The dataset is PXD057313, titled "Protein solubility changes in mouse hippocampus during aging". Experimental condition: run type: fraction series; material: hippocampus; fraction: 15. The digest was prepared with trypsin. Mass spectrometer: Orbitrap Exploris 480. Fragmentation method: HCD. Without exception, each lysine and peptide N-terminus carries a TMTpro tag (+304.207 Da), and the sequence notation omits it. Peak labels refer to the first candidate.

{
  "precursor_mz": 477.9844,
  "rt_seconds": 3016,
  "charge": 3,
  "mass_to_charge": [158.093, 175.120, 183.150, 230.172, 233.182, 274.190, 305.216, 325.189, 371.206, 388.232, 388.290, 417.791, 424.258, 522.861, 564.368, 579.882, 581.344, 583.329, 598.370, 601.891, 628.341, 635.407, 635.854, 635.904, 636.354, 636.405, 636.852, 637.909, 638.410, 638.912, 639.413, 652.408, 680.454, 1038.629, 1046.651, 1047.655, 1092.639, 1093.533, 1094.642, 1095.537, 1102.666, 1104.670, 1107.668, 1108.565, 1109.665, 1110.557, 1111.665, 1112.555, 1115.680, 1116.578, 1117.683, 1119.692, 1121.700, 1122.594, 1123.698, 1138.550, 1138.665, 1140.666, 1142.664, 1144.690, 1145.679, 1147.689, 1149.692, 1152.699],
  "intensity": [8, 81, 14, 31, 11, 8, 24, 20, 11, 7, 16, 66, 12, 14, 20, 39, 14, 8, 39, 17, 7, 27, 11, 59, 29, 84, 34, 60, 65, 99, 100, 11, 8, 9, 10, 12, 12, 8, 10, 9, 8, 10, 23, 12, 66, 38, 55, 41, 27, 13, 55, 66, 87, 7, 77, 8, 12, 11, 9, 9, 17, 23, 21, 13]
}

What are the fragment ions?
158.093 → y1-17
175.120 → y1
274.190 → y2
305.216 → cleaved tag
371.206 → y3-17
388.232 → y3
417.791 → b2^2+
522.861 → b4^2+
579.882 → b5^2+
581.344 → y5-17
598.370 → y5

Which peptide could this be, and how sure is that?
PKPINVR
P(correct): 90%

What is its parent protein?
Ezrin (Ezr, P26040), residues 2 to 8 (not unique: other genes encoding it, 1).